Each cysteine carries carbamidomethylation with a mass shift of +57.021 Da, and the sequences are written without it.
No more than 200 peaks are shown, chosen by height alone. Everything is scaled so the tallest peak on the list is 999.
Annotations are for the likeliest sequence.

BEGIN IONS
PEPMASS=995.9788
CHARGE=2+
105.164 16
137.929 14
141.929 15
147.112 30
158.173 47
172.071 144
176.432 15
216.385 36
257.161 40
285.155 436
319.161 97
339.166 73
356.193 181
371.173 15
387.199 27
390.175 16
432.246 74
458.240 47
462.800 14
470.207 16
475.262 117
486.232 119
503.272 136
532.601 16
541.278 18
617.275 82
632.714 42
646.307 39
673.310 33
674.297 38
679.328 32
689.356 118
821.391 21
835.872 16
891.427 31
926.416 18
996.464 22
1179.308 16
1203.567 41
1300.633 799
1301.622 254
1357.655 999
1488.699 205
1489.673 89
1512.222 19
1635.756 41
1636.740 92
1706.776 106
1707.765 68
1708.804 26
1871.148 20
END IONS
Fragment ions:
mz,ion
147.112,y1
172.071,b2
257.161,a3
285.155,b3
319.161,y3
339.166,b4-NH3
356.193,b4
432.246,y4
486.232,b5-NH3
503.272,y5
617.275,b6-NH3
673.310,b7-H2O
674.297,b7-NH3
679.328,y13 2+
689.356,y6
891.427,y8
1203.567,y11
1300.633,y12
1357.655,y13
1488.699,b14
1635.756,y15
1706.776,y16
Likeliest peptide: NGIAFMGPPSQAMWALGDK [99%]
Modified residues: none | Mass error: -0.5 ppm | Share of listed intensity explained: 77% | Bonds covered: 12 of 18 | Protein match: Acetyl-CoA carboxylase 1 (ACACA, Q13085) | Position in protein: 225-243

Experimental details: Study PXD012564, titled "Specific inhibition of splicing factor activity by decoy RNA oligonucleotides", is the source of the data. Species of origin: Homo sapiens. Digestion protease: trypsin. The instrument in this experiment was Q Exactive. Multiply charged fragments may be listed at their singly charged m/z, since the data were charge-deconvoluted.